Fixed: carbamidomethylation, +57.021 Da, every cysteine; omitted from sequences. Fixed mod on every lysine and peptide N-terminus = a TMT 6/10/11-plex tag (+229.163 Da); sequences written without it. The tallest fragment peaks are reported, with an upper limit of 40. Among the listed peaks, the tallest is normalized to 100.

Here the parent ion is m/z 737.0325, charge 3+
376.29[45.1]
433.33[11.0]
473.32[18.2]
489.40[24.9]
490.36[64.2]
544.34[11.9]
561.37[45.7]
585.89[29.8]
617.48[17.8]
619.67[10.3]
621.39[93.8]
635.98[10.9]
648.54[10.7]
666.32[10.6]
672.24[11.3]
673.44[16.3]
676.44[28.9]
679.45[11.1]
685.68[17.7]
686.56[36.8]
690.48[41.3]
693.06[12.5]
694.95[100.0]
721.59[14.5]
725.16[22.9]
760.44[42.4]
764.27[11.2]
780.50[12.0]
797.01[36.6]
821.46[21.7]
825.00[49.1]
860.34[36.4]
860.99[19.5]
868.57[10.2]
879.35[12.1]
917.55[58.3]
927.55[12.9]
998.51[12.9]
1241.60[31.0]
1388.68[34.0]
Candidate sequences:
1) CLYNFQDAFMEANK | 0.99
PTMs: only the fixed ones; Monoisotopic mass: 2208.0749 Da; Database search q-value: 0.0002; Source protein: Protein FAM193A (FAM193A, P78312); Residues: 594-607; Species: Homo sapiens; Order taken from the database: C1-Y3, Q6-D7
Annotated peaks:
376.29,y1
473.32,y2-17
490.36,y2
544.34,y3-17
561.37,y3
585.89,b7^2
621.39,b8^2
666.32,b3
673.44,y4-17
690.48,y4
694.95,b9^2
760.44,b10^2
780.50,b4
821.46,y5
825.00,b11^2
860.34,b12^2
917.55,b13^2
927.55,b5
1241.60,b8
1388.68,b9

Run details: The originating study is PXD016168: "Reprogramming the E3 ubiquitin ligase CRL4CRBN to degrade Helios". Biological source: Homo sapiens. Sample conditions: run type: fraction series; strain: Jurkat; material: cells; health: T-cell acute lymphoblastic leukemia cell line; time: 4 hours; tmt channels: vehicle (DMSO) x3, ALV1 1 µM, ALV2 1 µM; fraction: 9. Enzyme: trypsin. Instrument = Orbitrap Fusion Lumos; fragmentation = CID. MS2 resolution: low (0.5 m/z tolerance).